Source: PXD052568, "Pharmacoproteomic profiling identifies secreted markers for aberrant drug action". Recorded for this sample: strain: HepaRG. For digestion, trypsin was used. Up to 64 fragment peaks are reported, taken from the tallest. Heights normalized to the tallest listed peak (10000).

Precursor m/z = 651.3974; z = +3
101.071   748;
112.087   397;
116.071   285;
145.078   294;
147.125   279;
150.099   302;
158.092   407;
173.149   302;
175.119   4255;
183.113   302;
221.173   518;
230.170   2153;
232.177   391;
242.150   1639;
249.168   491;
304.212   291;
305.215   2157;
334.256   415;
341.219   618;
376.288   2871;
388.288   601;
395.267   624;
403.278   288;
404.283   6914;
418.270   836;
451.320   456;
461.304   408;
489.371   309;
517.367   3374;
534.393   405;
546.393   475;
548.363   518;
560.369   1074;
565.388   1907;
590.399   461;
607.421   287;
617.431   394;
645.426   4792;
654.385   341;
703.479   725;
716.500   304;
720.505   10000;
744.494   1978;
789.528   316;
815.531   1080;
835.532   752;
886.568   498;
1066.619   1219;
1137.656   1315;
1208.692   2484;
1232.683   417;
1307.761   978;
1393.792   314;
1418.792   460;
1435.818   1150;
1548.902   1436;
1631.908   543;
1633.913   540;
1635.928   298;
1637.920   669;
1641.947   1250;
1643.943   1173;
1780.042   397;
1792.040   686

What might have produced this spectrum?
(+304.21)-VIQVAAGSSN(+0.98)LK(+304.21)R
Certainty: 0.99
Alternative assignments: none close

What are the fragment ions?
175.119 is y1 | 607.421 is y2 | 304.212 is y2^2 | 720.505 is y3 | 835.532 is y4 | 418.270 is y4^2 | 1066.619 is y7 | 1137.656 is y8 | 1208.692 is y9 | 1307.761 is y10 | 654.385 is y10^2 | 1435.818 is y11 | 1548.902 is y12 | 404.283 is b1 | 517.367 is b2 | 645.426 is b3 | 744.494 is b4 | 815.531 is b5 | 886.568 is b6 | 1232.683 is b10 | 158.092 is y1-NH3 | 590.399 is y2-NH3 | 703.479 is y3-NH3 | 1418.792 is y11-NH3 | 376.288 is a1 | 489.371 is a2 | 617.431 is a3 | 716.500 is a4 | 242.150 is int(IQ) | 341.219 is int(IQV) | 546.393 is int(LK(+304.21)) | 101.071 is imm. Q | 112.087 is imm. R-NH3 | 305.215 is tag ion

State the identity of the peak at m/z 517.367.
What appears at m/z 517.367 is b2, namely the first 2 residues (VI), charge 1+.